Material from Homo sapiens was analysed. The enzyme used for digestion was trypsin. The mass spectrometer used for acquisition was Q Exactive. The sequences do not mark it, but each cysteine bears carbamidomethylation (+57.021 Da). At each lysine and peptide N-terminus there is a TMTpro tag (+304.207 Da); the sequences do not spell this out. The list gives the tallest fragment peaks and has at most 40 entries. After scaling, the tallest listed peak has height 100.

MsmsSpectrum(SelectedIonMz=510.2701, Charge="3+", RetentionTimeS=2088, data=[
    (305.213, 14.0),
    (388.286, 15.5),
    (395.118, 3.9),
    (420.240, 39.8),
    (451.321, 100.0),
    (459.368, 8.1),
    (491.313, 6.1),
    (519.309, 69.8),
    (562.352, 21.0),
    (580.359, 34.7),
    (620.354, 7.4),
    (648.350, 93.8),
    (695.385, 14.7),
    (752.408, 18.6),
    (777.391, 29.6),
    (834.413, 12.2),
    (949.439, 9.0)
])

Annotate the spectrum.
ion	m/z
y1	451.321
y2	580.359
y3	695.385
y4	752.408
b1	420.240
b2	519.309
b3	648.350
b4	777.391
b5	834.413
b6	949.439
y2-H2O	562.352
a2	491.313
a3	620.354
tag ion	305.213

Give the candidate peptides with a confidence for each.
1. DVEEGDEK	very high, 99%